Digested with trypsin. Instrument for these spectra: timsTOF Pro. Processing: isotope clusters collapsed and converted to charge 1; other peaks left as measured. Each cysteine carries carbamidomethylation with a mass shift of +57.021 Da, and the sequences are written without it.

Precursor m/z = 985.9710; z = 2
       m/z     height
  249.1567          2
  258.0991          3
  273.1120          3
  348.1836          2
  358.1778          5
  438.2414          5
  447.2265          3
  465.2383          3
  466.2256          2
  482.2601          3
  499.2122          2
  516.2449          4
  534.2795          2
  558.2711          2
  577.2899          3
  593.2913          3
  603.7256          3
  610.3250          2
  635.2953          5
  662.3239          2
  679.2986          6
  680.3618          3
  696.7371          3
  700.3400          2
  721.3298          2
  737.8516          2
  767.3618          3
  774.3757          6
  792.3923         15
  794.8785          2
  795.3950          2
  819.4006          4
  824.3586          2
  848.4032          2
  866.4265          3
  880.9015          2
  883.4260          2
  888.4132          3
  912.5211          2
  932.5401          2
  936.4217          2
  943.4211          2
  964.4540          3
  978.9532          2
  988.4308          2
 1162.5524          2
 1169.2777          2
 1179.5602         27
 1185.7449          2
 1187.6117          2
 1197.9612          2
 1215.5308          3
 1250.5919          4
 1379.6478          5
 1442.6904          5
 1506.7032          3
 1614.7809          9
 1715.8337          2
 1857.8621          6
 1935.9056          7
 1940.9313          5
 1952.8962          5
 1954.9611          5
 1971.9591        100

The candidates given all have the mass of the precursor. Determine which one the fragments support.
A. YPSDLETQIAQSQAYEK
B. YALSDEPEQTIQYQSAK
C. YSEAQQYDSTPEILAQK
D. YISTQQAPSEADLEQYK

Candidate D. Matched b and y fragment ions: 0 for A, 1 for B, 0 for C and 10 for D.

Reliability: confident
Assigned peaks:
m/z 438.24: y3
m/z 680.36: y5
m/z 795.40: y6
m/z 866.43: y7
m/z 1179.56: y10
m/z 1250.59: y11
m/z 1506.70: y13
m/z 465.24: b4
m/z 593.29: b5
m/z 792.39: b7
m/z 848.40: y7-H2O
m/z 447.23: b4-H2O
m/z 774.38: b7-H2O
m/z 249.16: a2